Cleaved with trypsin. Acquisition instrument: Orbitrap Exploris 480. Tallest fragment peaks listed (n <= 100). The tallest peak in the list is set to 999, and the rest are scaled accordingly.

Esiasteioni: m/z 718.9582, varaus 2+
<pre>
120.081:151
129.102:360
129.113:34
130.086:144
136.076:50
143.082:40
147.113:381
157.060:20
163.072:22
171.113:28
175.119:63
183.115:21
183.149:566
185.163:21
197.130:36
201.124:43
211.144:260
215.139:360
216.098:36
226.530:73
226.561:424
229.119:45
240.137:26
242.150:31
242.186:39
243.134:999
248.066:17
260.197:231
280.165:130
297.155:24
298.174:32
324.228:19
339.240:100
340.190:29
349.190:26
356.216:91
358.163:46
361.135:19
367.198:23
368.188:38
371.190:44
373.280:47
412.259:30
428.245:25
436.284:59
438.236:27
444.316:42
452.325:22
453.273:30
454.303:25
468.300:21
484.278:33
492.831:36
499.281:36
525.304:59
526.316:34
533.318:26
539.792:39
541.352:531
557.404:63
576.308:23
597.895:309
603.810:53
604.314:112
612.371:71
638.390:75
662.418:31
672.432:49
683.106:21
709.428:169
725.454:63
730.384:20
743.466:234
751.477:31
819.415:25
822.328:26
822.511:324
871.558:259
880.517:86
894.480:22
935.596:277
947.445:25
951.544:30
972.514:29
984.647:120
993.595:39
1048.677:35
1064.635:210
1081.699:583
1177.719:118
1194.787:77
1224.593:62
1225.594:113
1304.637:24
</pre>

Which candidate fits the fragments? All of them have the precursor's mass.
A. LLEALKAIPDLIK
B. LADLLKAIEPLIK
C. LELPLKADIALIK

C fits best. Totals of matched b and y ions: 9 for A, 8 for B and 23 for C.

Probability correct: 99%
Assigned peaks: 129.102 y1-H2O+, 130.086 y1-NH3+, 147.113 y1+, 183.149 LP-CO internal, 201.124 DI-CO internal, 211.144 LP internal, 215.139 a2+, 229.119 DI internal, 242.186 y2-H2O+, 243.134 b2+, 260.197 y2+, 324.228 LPL internal, 339.240 PLK internal, 356.216 b3+, 371.190 ADIA internal, 373.280 y3+, 436.284 y8++, 444.316 y4+, 452.325 LPLK internal, 453.273 b4+, 492.831 y9++, 525.304 PLKAD internal, 541.352 y10++, 557.404 y5+, 597.895 y11++, 638.390 PLKADI internal, 662.418 y12++, 672.432 y6+, 725.454 y7-H2O+, 743.466 y7+, 871.558 y8+, 880.517 b8+, 984.647 y9+, 993.595 b9+, 1064.635 b10+, 1081.699 y10+, 1177.719 b11+, 1194.787 y11+